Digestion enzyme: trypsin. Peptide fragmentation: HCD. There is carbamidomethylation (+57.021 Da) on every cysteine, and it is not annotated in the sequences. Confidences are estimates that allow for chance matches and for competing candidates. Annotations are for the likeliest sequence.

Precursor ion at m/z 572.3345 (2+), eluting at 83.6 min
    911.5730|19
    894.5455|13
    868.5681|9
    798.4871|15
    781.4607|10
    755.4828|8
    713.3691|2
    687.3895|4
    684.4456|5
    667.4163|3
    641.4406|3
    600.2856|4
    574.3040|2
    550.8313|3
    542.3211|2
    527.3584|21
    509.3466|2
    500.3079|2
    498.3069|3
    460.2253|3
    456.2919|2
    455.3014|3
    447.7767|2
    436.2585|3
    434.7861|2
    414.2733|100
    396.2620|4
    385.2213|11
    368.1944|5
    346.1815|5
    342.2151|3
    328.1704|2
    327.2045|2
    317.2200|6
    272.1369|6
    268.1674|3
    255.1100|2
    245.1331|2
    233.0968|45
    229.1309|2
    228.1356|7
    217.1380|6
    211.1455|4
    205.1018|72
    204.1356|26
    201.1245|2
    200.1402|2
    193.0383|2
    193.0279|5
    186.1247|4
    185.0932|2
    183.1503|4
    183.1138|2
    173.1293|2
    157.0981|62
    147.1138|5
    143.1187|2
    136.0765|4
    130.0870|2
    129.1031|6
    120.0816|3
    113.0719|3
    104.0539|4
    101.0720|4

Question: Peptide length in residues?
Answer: 10 residues.

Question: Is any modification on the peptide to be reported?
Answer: Yes, the following: citrullination on R5.

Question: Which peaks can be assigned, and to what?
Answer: y1+ +K 147.1138, y2+ +G 204.1356, y3+ +L 317.2200, y4+ +P 414.2733, y5+ +I 527.3584, y6+ +R(+0.98) 684.4456, y7+ +N 798.4871, y8+ +L 911.5730, y8++ 456.2919, b2+ +TM 233.0968, b3+ +L 346.1815, b4+ +N 460.2253, y1-H2O+ 129.1031, y1-NH3+ 130.0870, y2-H2O+ 186.1247, y4-H2O+ 396.2620, y6-NH3+ 667.4163, y7-NH3+ 781.4607, y8-NH3+ 894.5455, y8-NH3++ 447.7767, b3-H2O+ 328.1704, b5-NH3+ 600.2856, b6-NH3+ 713.3691, a2+ 205.1018, internal-IP-CO 183.1503, internal-LN-CO 200.1402, internal-IP 211.1455, internal-ML-CO 217.1380, internal-LN 228.1356, internal-ML 245.1331, internal-PLG 268.1674, internal-NR(+0.98) 272.1369, internal-LNR(+0.98) 385.2213, internal-LNR(+0.98)I 498.3069, immonium M 104.0539

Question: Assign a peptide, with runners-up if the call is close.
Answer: TMLNR(+0.98)IPLGK
Chance of being right: 99%

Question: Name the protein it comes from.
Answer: L-xylulose reductase (DCXR, Q7Z4W1), residues 199 to 208.

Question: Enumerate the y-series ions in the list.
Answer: y1, y2, y3, y4, y5, y6, y7 and y8.

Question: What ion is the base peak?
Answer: Ion: y4+. m/z: 414.2733. Corresponds to the last 4 residues (PLGK), charge 1+.

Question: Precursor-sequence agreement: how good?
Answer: From the calculated m/z, 572.3314, an error of +5.5 ppm follows.